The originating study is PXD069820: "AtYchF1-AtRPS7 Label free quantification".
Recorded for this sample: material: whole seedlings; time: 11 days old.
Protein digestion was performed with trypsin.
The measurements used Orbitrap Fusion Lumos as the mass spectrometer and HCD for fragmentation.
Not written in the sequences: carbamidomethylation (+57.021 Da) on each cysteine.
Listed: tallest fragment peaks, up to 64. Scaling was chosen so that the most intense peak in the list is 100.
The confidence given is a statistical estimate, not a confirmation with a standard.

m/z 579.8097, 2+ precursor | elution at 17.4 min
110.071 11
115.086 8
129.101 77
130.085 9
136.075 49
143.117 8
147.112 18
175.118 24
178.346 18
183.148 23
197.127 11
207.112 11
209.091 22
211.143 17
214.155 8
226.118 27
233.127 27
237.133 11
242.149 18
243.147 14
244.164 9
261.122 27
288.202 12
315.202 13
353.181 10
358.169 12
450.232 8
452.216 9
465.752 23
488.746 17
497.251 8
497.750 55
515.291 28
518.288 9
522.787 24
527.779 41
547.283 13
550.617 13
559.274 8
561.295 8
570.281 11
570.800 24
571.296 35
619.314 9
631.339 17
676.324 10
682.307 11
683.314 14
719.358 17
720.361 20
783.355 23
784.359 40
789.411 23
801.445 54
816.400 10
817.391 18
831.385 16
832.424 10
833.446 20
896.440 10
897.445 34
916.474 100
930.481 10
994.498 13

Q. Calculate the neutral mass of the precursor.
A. The m/z less the proton mass (1.00728), all multiplied by 2, is 1157.605 Da.

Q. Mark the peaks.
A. 175.12 -> y(1) +R, 631.34 -> y(5), 801.45 -> y(7) +GL, 916.47 -> y(8) +D, 522.79 -> y(9)^2+ +K, 243.15 -> b(2) +NK, 358.17 -> b(3) +D, 450.23 -> y(8)-NH3^2+, 226.12 -> b(2)-NH3, 570.80 -> p-H2O^2+, 571.30 -> p-NH3^2+

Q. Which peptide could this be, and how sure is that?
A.
- NKDGLEEVVR (high, 99%)

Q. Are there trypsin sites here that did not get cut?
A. 1 left uncut: after K2.